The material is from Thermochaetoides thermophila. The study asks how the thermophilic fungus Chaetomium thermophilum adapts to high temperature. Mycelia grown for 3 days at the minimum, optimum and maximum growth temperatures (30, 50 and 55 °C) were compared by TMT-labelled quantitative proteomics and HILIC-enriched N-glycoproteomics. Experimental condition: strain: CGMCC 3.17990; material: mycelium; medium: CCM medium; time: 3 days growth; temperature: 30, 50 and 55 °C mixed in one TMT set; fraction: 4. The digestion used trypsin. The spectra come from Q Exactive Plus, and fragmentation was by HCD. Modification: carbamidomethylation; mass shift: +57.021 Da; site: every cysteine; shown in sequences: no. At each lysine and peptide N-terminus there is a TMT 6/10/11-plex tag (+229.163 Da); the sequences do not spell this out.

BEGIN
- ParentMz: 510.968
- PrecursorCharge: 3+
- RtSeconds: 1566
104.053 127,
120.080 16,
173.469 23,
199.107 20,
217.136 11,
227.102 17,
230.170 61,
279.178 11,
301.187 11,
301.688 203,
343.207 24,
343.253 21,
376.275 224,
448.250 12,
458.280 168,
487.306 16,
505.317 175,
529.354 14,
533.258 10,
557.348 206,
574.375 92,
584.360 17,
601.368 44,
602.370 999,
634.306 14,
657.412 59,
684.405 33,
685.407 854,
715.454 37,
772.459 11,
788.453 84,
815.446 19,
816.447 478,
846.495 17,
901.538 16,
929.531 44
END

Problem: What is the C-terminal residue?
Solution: K = lysine.

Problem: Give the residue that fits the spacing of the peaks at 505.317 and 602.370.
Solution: Delta = 97.053; match: proline (P) (residue mass 97.053).

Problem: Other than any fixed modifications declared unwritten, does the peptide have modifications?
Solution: No, nothing to report.

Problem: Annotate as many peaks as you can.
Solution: 376.275 -> y1, 505.317 -> y2, 602.370 -> y3, 301.688 -> y3^2, 715.454 -> y4, 846.495 -> y5, 343.253 -> b1, 458.280 -> b2, 557.348 -> b3, 685.407 -> b4, 816.447 -> b5, 929.531 -> b6, 487.306 -> y2-H2O, 584.360 -> y3-H2O, 529.354 -> a3, 657.412 -> a4, 788.453 -> a5, 901.538 -> a6, 199.107 -> int. PE-CO, 227.102 -> int. PE, 104.053 -> M immonium, 230.170 -> cleaved tag

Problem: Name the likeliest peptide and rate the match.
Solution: LDVQMLPEK [99%]